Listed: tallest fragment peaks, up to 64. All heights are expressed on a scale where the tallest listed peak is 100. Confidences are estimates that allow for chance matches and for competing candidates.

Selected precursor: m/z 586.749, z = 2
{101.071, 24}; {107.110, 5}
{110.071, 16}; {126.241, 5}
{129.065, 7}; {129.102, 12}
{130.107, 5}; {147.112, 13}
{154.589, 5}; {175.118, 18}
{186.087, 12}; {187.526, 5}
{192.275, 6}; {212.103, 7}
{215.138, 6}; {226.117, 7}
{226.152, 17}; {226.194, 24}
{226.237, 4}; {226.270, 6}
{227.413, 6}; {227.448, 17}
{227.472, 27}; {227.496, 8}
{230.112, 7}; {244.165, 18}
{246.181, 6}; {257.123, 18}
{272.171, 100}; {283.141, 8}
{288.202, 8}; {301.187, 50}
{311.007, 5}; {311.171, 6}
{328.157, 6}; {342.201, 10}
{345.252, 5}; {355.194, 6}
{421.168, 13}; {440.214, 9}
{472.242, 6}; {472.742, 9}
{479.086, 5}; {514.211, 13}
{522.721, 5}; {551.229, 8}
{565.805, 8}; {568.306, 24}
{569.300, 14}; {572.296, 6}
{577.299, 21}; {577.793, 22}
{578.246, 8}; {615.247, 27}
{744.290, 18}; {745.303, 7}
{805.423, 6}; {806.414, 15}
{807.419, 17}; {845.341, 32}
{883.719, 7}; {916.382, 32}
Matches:
1. AGQATEGHC(+45.99)PR | 99%
Modified residues: methylthio (MMTS) blocking on C9 | Elemental formula: C45H73N17O16S2 | Theoretical neutral mass: 1171.4863 Da | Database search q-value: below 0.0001 | Organism: Homo sapiens | Observed mass: 1171.483 Da | Stretches of unproven order: G7-H8
Marked peaks:
| m/z | ion |
|---|---|
| 175.118 | y1 |
| 272.171 | y2 |
| 421.168 | y3 |
| 615.247 | y5 |
| 744.290 | y6 |
| 845.341 | y7 |
| 916.382 | y8 |
| 522.721 | y9++ |
| 551.229 | y10++ |
| 129.065 | b2 |
| 257.123 | b3 |
| 328.157 | b4 |
| 514.211 | y9-NH3++ |
| 101.071 | a2 |
| 186.087 | internal-GQ |
| 110.071 | H immonium |

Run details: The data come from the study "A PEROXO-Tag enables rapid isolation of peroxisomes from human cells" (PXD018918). Taxon: Homo sapiens. Sample conditions: strain: HEK293T; material: whole-cell lysate; extract: none (whole-cell digest); pool: Control-PEROXO and HA-PEROXO cells combined, high pH fractionated. The proteins underwent trypsin digestion. MS used: Q Exactive HF-X.